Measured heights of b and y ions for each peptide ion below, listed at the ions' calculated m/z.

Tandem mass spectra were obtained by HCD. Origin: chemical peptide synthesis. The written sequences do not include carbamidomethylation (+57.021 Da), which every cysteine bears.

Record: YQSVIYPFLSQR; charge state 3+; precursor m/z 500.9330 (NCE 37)
175.119   416 [y1]; 292.129   481 [b2]; 303.178   58 [y2]; 374.211   268 [y6²⁺]; 379.161   195 [b3]; 390.210   136 [y3]; 478.230   93 [b4]; 503.294   904 [y4];
591.314   73 [b5]; 650.362   946 [y5]; 747.415   1000 [y6]; 910.478   76 [y7]

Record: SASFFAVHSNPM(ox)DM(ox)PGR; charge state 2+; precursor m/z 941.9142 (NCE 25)
329.193   161 [y3]; 476.229   607 [y4]; 587.242   141 [y10²⁺]; 611.282   369 [b6]; 636.777   131 [y11²⁺]; 672.295   152 [y12²⁺]; 710.351   183 [b7]; 745.829   178 [y13²⁺];
835.344   526 [y7]; 847.410   524 [b8]; 862.880   231 [y15²⁺]; 934.442   327 [b9]; 949.387   429 [y8]; 1036.419   664 [y9]; 1048.485   529 [b10]; 1173.478   1000 [y10];
1272.546   292 [y11]; 1343.583   352 [y12]; 1407.600   344 [b13]

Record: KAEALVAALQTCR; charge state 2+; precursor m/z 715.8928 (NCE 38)
175.119   213 [y1]; 200.139   136 [b2]; 329.182   123 [b3]; 335.150   55 [y2]; 400.219   143 [b4]; 436.197   85 [y3]; 513.303   155 [b5]; 564.256   103 [y4];
612.372   63 [b6]; 677.340   181 [y5]; 683.409   26 [b7]; 748.377   346 [y6]; 754.446   24 [b8]; 819.414   1000 [y7]; 867.530   13 [b9]; 918.483   811 [y8];
1031.567   411 [y9]; 1102.604   311 [y10]; 1231.646   301 [y11]; 1302.683   308 [y12]

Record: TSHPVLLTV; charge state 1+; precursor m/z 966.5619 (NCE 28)
326.146   611 [b3]; 522.267   609 [b5]; 635.351   854 [b6]; 641.423   645 [y6]; 748.435   1000 [b7]; 778.482   160 [y7]; 849.483   216 [b8]

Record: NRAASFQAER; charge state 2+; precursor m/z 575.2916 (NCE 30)
175.119   1000 [y1]; 271.151   314 [b2]; 304.162   28 [y2]; 342.188   29 [b3]; 375.199   36 [y3]; 388.196   128 [b7²⁺]; 413.226   35 [b4]; 423.714   33 [b8²⁺];
500.258   93 [b5]; 503.257   52 [y4]; 518.270   143 [y9²⁺]; 647.326   157 [b6]; 650.326   155 [y5]; 737.358   273 [y6]; 775.385   313 [b7]; 808.395   354 [y7];
846.422   224 [b8]; 879.432   933 [y8]; 975.464   842 [b9]

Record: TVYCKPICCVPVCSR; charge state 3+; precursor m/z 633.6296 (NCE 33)
175.119   83 [y1]; 201.123   344 [b2]; 261.129   36 [y4²⁺]; 262.151   44 [y2]; 309.655   97 [y5²⁺]; 422.182   67 [y3]; 519.220   22 [y8²⁺]; 521.250   50 [y4];
618.303   1000 [y5]; 688.336   181 [y11²⁺]; 717.371   83 [y6]; 749.365   30 [b6]; 768.351   52 [y12²⁺]; 849.883   190 [y13²⁺]; 862.449   32 [b7]; 877.402   118 [y7];
1037.432   103 [y8]; 1150.517   35 [y9]; 1247.569   479 [y10]; 1375.664   29 [y11]

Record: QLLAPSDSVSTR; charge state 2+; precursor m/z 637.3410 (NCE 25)
175.119   13 [y1]; 242.150   211 [b2]; 276.167   3 [y2]; 355.234   221 [b3]; 363.199   23 [y3]; 424.709   305 [y8²⁺]; 426.271   147 [b4]; 460.228   89 [y9²⁺];
462.267   8 [y4]; 516.770   7 [y10²⁺]; 549.299   55 [y5]; 664.326   19 [y6]; 751.358   40 [y7]; 848.411   1000 [y8]; 919.448   331 [y9]; 1032.532   317 [y10];
1145.616   8 [y11]